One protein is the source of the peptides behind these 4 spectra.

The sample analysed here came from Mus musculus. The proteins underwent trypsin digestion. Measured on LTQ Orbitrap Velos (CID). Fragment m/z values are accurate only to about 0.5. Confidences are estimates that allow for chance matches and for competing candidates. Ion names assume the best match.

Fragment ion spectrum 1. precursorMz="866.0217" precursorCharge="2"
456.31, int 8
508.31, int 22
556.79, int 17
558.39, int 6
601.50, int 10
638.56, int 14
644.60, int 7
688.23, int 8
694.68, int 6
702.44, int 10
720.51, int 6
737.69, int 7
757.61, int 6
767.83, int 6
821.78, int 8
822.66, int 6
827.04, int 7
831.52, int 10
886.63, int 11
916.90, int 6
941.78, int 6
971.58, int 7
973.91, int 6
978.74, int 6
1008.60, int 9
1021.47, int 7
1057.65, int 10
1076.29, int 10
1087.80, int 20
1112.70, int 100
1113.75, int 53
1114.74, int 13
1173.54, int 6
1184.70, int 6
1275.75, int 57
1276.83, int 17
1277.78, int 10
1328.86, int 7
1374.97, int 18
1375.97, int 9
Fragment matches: 456.31 (b5); 508.31 (y4 or y8^2); 556.79 (y9^2); 601.50 (b6-H2O); 638.56 (y10^2); 644.60 (y5); 688.23 (y11^2); 757.61 (y6); 886.63 (y7); 1087.80 (b10); 1112.70 (y9); 1113.75 (y9 isotope); 1275.75 (y10); 1276.83 (y10 isotope); 1374.97 (y11); 1375.97 (y11 isotope)
Candidate: ATALVYPEELK[+8.0142]PILR[+10.0083]
How sure: 99%
Alternatives: none found

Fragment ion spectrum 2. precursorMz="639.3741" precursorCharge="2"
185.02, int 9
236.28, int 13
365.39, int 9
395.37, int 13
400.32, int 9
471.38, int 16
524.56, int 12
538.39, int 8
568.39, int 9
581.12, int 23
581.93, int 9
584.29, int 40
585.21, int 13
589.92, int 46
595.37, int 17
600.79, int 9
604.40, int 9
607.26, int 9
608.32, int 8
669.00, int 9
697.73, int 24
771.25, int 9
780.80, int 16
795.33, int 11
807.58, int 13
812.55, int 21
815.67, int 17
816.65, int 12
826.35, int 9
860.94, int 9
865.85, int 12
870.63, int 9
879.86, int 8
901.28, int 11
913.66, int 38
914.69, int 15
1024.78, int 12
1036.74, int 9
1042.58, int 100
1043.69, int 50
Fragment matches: 236.28 (b2); 365.39 (b3); 400.32 (y4); 471.38 (y5); 584.29 (y6); 585.21 (y6 isotope); 589.92 (y11^2); 697.73 (y7); 807.58 (b7); 812.55 (y8); 913.66 (y9); 914.69 (y9 isotope); 1036.74 (b10); 1042.58 (y10); 1043.69 (y10 isotope)
Candidate: VK[+8.0142]ETDILASASK[+8.0142]
How sure: 99%
Alternatives: none found

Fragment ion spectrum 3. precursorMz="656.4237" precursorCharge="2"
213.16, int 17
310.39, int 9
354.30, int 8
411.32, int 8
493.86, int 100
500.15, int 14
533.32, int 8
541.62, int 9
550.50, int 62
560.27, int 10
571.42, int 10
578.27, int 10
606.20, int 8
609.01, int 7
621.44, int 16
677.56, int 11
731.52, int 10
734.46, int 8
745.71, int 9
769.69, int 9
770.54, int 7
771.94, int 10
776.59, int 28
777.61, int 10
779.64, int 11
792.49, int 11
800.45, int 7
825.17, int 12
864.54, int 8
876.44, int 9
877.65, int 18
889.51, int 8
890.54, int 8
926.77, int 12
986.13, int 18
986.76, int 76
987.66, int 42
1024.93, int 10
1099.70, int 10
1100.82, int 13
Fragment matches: 213.16 (b2); 354.30 (y3); 493.86 (y9^2); 550.50 (y10^2); 560.27 (y5-H2O); 578.27 (y5); 677.56 (y6); 734.46 (b7); 776.59 (y7); 777.61 (y7 isotope); 889.51 (y8); 986.76 (y9); 987.66 (y9 isotope); 1099.70 (y10)
Candidate: LVIPLVVHSAQK[+8.0142]
How sure: 99%
Alternatives: none found

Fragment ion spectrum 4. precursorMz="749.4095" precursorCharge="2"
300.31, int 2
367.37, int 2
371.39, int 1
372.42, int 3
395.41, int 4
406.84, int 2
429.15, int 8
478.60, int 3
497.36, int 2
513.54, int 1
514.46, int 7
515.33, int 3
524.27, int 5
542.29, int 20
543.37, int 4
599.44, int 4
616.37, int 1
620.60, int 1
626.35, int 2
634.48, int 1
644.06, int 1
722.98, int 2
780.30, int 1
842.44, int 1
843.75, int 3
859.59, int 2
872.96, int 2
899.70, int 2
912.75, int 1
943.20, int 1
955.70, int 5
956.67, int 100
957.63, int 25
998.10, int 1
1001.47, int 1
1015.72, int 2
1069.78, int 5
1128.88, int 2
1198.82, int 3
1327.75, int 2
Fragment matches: 429.15 (b4); 514.46 (a5); 524.27 (b5-H2O); 542.29 (b5); 543.37 (b5 isotope); 599.44 (y5); 899.70 (b8); 956.67 (y8); 957.63 (y8 isotope); 1069.78 (y9); 1198.82 (y10)
Candidate: GLEEIPIFDISEK[+8.0142]
How sure: 99%
Alternatives: none found

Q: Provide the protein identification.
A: Telomere-associated protein RIF1 (Rif1, Q6PR54).